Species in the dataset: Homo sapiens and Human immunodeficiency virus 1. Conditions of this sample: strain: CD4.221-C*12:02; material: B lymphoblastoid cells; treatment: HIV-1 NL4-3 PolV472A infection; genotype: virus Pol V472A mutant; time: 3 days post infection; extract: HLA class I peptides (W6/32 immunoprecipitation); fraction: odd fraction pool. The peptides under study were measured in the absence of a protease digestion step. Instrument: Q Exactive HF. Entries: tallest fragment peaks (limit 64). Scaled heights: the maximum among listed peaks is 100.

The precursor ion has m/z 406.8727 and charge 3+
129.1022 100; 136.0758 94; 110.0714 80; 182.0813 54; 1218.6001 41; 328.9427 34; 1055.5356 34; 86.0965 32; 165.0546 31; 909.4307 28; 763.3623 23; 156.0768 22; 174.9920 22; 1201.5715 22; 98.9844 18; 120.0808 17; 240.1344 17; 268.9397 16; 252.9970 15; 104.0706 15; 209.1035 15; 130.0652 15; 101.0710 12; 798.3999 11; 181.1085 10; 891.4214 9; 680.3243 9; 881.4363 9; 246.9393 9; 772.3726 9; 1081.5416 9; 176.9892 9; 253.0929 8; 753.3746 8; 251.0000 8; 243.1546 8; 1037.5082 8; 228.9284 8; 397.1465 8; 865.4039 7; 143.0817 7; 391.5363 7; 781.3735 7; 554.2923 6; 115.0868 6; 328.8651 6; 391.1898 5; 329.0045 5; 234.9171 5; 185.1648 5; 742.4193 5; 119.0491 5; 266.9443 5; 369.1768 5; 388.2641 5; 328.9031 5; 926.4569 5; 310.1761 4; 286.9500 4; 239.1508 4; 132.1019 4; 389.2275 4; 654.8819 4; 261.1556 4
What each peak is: 182.0813 [y1 +Y] | 310.1761 [y2 +K] | 1081.5416 [y8] | 209.1035 [b2 +HA] | 680.3243 [b5 +REW] | 781.3735 [b6 +T] | 391.1898 [b6(2+)] | 909.4307 [b7 +Q] | 763.3623 [b6-H2O] | 891.4214 [b7-H2O] | 181.1085 [a2] | 753.3746 [a6] | 881.4363 [a7] | 1218.6001 [prec] | 101.0710 [Imm-Q] | 110.0714 [Imm-H] | 136.0758 [Imm-Y]
Match: HAREWTQKY
Confidence: 99%
PTMs: none
Molecular formula: C55H79N17O15
Share of listed intensity explained: 41%
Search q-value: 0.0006
Source protein: Ubiquitin-conjugating enzyme E2 D1 (UBE2D1, P51668)
Position in protein: 137-145